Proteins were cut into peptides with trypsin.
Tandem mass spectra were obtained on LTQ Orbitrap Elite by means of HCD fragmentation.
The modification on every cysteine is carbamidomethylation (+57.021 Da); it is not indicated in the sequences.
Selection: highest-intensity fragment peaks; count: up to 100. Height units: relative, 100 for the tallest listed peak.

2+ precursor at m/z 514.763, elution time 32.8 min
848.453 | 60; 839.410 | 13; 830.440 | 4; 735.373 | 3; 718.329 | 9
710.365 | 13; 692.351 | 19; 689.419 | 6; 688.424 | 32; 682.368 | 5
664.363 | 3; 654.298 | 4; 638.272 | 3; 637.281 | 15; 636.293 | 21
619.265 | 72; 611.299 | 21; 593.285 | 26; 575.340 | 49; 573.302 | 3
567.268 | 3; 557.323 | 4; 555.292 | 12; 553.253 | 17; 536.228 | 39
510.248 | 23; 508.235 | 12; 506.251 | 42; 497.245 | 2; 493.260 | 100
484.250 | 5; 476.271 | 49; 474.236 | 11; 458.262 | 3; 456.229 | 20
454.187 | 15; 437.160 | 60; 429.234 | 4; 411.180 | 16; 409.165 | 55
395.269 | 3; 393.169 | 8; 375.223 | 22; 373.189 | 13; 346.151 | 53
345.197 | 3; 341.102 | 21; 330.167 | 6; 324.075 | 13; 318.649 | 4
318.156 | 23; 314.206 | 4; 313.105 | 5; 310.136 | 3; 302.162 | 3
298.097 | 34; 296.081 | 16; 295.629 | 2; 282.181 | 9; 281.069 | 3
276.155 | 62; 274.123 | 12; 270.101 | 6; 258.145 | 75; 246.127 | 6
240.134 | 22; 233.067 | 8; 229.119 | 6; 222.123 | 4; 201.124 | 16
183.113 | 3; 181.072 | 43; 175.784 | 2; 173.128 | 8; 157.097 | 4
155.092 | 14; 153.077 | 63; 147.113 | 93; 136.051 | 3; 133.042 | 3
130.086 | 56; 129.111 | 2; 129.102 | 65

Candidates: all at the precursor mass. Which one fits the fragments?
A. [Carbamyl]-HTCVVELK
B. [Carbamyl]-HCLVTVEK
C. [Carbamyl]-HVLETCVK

Option: B; peptide: [Carbamyl]-HCLVTVEK.

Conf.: fairly confident
Fragment matches:
147.113  y1
258.145  y2-H2O
129.102  y1-H2O
153.077  a1
276.155  y2
848.453  y7
130.086  y1-NH3
575.340  y5
476.271  y4
181.072  b1
506.251  parent-NH3 2+
688.424  y6
375.223  y3
341.102  b2
636.293  b5-H2O
553.253  b4
201.124  int(VT)
454.187  b3
373.189  int(CLV)
274.123  int(CL)
474.236  int(CLVT)
173.128  int(VT-CO)
246.127  int(CL-CO)
229.119  int(VE)
330.167  int(TVE)
313.105  a2
429.234  int(VTVE)
654.298  b5
830.440  y7-H2O
318.649  b5-H2O 2+
557.323  y5-H2O
314.206  int(LVT)
183.113  int(VT-H2O)
458.262  y4-H2O
133.042  Imm-C(cam)